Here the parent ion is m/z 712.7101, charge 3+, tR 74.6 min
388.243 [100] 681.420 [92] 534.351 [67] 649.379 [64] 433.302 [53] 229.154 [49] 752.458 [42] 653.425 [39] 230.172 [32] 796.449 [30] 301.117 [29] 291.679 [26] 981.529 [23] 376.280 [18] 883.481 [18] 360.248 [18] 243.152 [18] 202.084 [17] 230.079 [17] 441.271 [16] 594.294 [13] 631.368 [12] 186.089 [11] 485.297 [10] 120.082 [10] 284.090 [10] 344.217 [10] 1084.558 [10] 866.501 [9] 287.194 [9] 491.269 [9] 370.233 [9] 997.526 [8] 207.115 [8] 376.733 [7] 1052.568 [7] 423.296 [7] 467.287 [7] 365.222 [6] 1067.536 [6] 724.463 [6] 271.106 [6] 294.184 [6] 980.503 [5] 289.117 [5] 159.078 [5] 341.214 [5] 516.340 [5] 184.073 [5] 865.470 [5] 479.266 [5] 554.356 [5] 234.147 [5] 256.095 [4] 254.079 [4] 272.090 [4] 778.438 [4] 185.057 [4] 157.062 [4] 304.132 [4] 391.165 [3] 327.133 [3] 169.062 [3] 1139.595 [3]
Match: [+229.1629]-GTPPVANDASNSFDTGK[+229.1629]
Probability: 99%
Formula: C86[13C]8H148N22[15N]2O32 | Mass error: +8.6 ppm | Bonds covered: 15 of 16 | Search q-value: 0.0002 | Protein: Prokaryotic membrane lipoprotein lipid attachment site profile (Dhaf_2969, B8FYR9) | Location: 298-314 | Organism: Desulfitobacterium hafniense | Precursor neutral mass: 2135.108 Da
Explained peaks:
ion	m/z
y1+	376.280
y2+	433.302
y3+	534.351
y4+	649.379
y5+	796.449
y6+	883.481
y7+	997.526
y8+	1084.558
b1+	287.194
b2+	388.243
b3+	485.297
b5+	681.420
b6+	752.458
b7+	866.501
b8+	981.529
b9+	1052.568
b10+	1139.595
y3-H2O+	516.340
y4-H2O+	631.368
y5-H2O+	778.438
y6-H2O+	865.470
y7-NH3+	980.503
y8-NH3+	1067.536
b2-H2O+	370.233
b3-H2O+	467.287
a2+	360.248
a5+	653.425
a6+	724.463
int(AS)	159.078
int(SN-H2O)	184.073
int(AN)	186.089
int(SN)	202.084
int(ND)	230.079
int(SNS-H2O)	271.106
int(SNS)	289.117
int(PPV)	294.184
int(AND)	301.117
int(PPVA)	365.222
int(PPVAN)	479.266
int(PPVAND)	594.294
immonium F	120.082
tag ion	230.172

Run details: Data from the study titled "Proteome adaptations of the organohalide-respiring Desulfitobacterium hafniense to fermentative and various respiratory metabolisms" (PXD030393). The sample was prepared from Desulfitobacterium hafniense DCB-2. Recorded for this sample: strain: DCB-2; material: cells; extract: OFF-Gel peptide fraction; fraction: 01. The enzyme used for digestion was trypsin. Instrument used: Orbitrap Fusion Lumos. Fragmentation used: HCD.